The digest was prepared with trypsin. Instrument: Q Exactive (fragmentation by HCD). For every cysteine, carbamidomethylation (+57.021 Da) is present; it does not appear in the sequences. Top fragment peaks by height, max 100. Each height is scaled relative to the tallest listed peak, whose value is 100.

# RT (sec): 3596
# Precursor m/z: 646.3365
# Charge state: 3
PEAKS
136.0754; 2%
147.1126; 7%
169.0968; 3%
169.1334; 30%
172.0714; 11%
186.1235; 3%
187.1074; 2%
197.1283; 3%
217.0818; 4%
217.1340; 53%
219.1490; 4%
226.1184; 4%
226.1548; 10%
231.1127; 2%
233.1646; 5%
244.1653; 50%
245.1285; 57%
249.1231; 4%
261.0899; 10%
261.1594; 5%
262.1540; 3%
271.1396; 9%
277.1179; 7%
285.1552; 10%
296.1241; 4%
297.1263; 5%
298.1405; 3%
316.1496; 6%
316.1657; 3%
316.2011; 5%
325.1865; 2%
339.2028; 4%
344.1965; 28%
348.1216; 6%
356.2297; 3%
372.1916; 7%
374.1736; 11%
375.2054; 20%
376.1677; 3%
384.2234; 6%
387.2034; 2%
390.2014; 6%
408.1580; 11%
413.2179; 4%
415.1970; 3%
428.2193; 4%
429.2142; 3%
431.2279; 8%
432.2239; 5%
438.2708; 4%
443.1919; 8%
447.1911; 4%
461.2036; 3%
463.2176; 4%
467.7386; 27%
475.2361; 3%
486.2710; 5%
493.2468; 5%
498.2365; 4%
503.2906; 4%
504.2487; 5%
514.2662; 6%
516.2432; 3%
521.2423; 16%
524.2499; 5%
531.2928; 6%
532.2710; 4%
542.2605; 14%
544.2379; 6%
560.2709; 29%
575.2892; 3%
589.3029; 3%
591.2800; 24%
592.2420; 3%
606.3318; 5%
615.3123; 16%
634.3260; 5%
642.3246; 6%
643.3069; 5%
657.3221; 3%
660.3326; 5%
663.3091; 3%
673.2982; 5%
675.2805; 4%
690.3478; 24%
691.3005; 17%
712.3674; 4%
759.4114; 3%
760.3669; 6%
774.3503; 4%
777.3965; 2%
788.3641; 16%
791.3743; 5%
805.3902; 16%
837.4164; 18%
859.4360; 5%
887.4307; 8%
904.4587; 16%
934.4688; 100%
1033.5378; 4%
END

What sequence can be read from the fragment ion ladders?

Precursor at m/z 646.3365 and 3+, hence neutral mass 1935.988 Da.

The y series goes from the C-terminus, and its starting value is water plus a proton (19.018):
y1 147.1126: +128.0948 = K
y2 244.1653: +97.0527 = P
y3 375.2054: +131.0401 = M
y4 504.2487: +129.0433 = E
y5 591.2800: +87.0313 = S
y6 690.3478: +99.0678 = V
y7 837.4164: +147.0686 = F
y8 934.4688: +97.0524 = P
y9 1033.5378: +99.0690 = V
Remainder from the last y ion to MH+: 903.46 = residues left unassigned

b ions: N-terminus first, starting mass one proton (1.007):
b2 245.1285: +244.1212 = perhaps F + P, or L/I + M (order unknown)
b3 374.1736: +129.0451 = E
b4 521.2423: +147.0687 = F
b5 634.3260: +113.0837 = L/I
b7 805.3902: +171.0642 = perhaps G + N (order unknown)
b8 904.4587: +99.0685 = V

These steps get as far as [244.1212 Da]EFL[171.0642 Da]VVPFVSEMPK, leaving the gaps open. L = Leu or Ile.

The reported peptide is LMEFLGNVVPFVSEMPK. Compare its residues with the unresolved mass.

244.1212: LM, 244.125 by calculation
171.0642: GN, 171.064 by calculation
Total: 1935.984 Da calculated, 1935.988 Da from the precursor.

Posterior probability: 0.99
Peak identities:
* 934.4688 = y8
* 245.1285 = b2
* 217.1340 = a2
* 244.1653 = y2
* 169.1334 = VP-CO internal
* 560.2709 = PFVSE internal
* 344.1965 = VPF internal
* 467.7386 = y8^2
* 591.2800 = y5
* 690.3478 = y6
* 375.2054 = y3
* 837.4164 = y7
* 805.3902 = b7
* 788.3641 = b7-NH3
* 615.3123 = y11-NH3^2
* 521.2423 = b4
* 904.4587 = b8
* 374.1736 = b3
* 172.0714 = GN internal
* 408.1580 = MEF internal
* 226.1548 = y2-H2O
* 285.1552 = LGN internal
* 261.0899 = ME internal
* 271.1396 = GNV internal
* 431.2279 = PFVS internal
* 887.4307 = b8-NH3
* 277.1179 = EF internal
* 147.1126 = y1
* 372.1916 = EFL-H2O internal
* 384.2234 = LGNV internal
* 390.2014 = EFL internal
* 348.1216 = SEM internal
* 316.1496 = VSE internal
* 634.3260 = b5
* 261.1594 = FL internal
* 493.2468 = a4
* 504.2487 = y4
* 432.2239 = FLGN internal
* 233.1646 = FL-CO internal
* 606.3318 = a5
* 249.1231 = EF-CO internal
* 217.0818 = SE internal
* 447.1911 = VSEM internal
* 463.2176 = FVSE internal
* 1033.5378 = y9
* 169.0968 = VS-H2O internal
* 298.1405 = VSE-H2O internal
* 197.1283 = VP internal
* 777.3965 = a7
* 187.1074 = VS internal